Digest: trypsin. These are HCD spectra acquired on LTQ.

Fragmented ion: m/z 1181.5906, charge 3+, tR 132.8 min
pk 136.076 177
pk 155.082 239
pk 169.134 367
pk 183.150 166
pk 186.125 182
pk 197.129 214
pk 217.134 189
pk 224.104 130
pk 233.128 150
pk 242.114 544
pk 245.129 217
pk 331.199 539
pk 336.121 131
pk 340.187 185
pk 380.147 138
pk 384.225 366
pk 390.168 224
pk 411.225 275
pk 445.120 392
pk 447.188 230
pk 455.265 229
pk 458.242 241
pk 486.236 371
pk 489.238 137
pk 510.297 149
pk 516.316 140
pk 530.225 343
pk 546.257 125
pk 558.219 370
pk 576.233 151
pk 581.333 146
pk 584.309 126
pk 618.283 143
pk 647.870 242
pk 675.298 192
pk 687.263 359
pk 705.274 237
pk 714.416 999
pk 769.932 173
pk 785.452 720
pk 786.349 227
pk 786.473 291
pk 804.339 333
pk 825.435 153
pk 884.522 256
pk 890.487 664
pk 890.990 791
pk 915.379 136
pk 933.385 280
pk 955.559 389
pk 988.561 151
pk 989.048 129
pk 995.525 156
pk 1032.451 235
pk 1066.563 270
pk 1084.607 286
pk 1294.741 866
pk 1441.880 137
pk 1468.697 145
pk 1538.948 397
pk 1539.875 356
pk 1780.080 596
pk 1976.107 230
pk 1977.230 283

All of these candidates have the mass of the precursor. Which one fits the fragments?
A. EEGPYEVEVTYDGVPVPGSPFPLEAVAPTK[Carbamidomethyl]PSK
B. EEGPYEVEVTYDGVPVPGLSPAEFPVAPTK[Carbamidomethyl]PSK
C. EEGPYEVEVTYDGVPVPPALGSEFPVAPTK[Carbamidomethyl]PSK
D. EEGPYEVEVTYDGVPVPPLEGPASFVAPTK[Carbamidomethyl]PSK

A (EEGPYEVEVTYDGVPVPGSPFPLEAVAPTK[Carbamidomethyl]PSK). Matched b and y ions: 18 for A, 13 for B, 13 for C and 13 for D.

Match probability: 90%
Marked peaks:
714.416	y6+
1294.741	y12+
890.990	y17++ iso1
785.452	y7+
890.487	y17++
242.114	int PGS
331.199	y3+
955.559	y9+
486.236	int PGSPF
558.219	b5-H2O+
169.134	int VP-CO
384.225	y7-H2O++
687.263	b6-H2O+
804.339	b7+
1084.607	y10+
933.385	b8+
411.225	int PLEA
884.522	y8+
647.870	y12++
155.082	int GP
705.274	b6+
1032.451	b9+
447.188	int EGPY
1976.107	y19+
455.265	int PFPL
390.168	int PYE
245.129	int PF
197.129	int VP
217.134	int PF-CO
340.187	int PLE
136.076	imm(Y)
769.932	y14++
576.233	b5+
988.561	y19++
510.297	int PLEAV
581.333	int PLEAVA
618.283	int PYEVE
516.316	y4+
380.147	int TYD
489.238	int PYEV
915.379	b8-H2O+
336.121	int YDG
224.104	int PGS-H2O
584.309	int PFPLE